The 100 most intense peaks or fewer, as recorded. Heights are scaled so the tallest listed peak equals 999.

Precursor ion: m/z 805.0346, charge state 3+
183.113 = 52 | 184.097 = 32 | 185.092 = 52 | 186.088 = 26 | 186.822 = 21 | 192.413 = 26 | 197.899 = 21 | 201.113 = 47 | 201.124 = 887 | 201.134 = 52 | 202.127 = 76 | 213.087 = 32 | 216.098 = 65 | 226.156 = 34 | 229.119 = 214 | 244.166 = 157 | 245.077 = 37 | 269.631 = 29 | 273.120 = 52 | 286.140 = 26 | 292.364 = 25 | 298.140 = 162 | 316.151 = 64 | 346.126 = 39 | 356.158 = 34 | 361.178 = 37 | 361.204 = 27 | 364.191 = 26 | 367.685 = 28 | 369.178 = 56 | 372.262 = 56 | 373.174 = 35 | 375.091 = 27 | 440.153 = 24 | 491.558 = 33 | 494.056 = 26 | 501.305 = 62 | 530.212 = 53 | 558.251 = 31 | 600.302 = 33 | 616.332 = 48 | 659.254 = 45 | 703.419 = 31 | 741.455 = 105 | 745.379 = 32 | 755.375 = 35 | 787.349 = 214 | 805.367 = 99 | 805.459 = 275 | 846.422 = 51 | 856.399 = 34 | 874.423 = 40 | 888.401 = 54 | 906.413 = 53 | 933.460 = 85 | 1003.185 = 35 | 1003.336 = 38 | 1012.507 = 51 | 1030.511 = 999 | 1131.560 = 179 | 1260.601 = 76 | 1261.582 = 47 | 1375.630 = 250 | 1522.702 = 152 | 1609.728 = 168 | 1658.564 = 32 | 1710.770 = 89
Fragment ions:
m/z 244.166: y2
m/z 372.262: y3
m/z 501.305: y4
m/z 616.332: y5
m/z 745.379: y6
m/z 846.422: y7
m/z 933.460: y8
m/z 1030.511: y9
m/z 1131.560: y10
m/z 1260.601: y11
m/z 1375.630: y12
m/z 1522.702: y13
m/z 1609.728: y14
m/z 1710.770: y15
m/z 906.413: y16^2+
m/z 229.119: b2
m/z 316.151: b3
m/z 226.156: y2-18
m/z 364.191: y6-18^2+
m/z 1012.507: y9-18
m/z 298.140: b3-18
m/z 369.178: b4-18
m/z 787.349: b8-17
m/z 201.124: a2
m/z 185.092: PS internal
m/z 186.088: AN internal
m/z 216.098: NT internal
m/z 245.077: DE internal
m/z 273.120: SAN internal
m/z 286.140: TPS internal
m/z 346.126: DET internal
m/z 373.174: DEK internal
m/z 530.212: PSTED internal
m/z 659.254: PSTEDE internal
m/z 202.127: a2 iso1
Putative peptide: DISANTTTSFDETPSTEDEKPK, 99%
Chemical formula: C100H157N25O44; Calculated mass: 2412.0816 Da; Mass error: +0.1 ppm; Explained intensity: 76%; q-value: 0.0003; Taxon: Saccharomyces cerevisiae; Measured neutral mass: 2412.082 Da; Order not shown by the fragments: D1-I2, A4-T6, P21-K22

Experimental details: In terms of species, the sample is from Saccharomyces cerevisiae. Protein cleavage by trypsin. Spectra from Orbitrap Fusion Lumos. Fragment m/z values are singly charged equivalents where a charge could be assigned, and as recorded otherwise.